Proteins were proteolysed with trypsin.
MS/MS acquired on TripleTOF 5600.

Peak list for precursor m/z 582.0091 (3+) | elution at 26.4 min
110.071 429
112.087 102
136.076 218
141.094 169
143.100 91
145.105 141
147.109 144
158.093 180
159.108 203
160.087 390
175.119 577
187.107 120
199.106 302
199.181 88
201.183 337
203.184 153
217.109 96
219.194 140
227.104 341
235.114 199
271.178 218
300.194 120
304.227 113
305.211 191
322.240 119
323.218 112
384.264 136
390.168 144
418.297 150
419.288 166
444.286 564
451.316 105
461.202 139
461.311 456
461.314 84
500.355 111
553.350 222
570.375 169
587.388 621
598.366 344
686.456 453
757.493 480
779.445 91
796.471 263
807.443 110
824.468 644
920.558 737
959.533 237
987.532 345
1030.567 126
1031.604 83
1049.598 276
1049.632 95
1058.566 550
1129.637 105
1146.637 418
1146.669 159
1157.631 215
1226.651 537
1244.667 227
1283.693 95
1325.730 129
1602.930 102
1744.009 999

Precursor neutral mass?
1743.005 Da; that is (m/z − 1.00728) times 3.

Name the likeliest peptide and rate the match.
[+304.2054]-RHPEYAVSVLLR
Match confidence: confident
Other candidates: none found

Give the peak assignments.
{"imm H": 110.071, "imm R-NH3": 112.087, "imm Y": 136.076, "y1-NH3": 158.093, "y1": 175.119, "internal-VS": 187.107, "internal-PE-CO": 199.106, "internal-PE": 227.104, "y2-NH3": 271.178, "internal-SVL": 300.194, "cleaved tag": 305.211, "y3-NH3": 384.264, "internal-PEY": 390.168, "internal-PEYA": 461.202, "b1": 461.314, "y4": 500.355, "a2": 570.375, "y5": 587.388, "y6": 686.456, "y7": 757.493, "a4": 796.471, "b4-NH3": 807.443, "b4": 824.468, "y8": 920.558, "a5": 959.533, "b5": 987.532, "a6": 1030.567, "y9": 1049.598, "b6": 1058.566, "a7": 1129.637, "b7": 1157.631, "b8-H2O": 1226.651, "b8": 1244.667, "b9-H2O": 1325.730, "parent": 1744.009}

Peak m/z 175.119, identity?
The m/z 175.119 peak is y1, meaning the last residue (R), charge 1+.

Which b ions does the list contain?
b1, b4, b5, b6, b7 and b8.

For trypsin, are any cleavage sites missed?
Number missed: 1, directly after R1.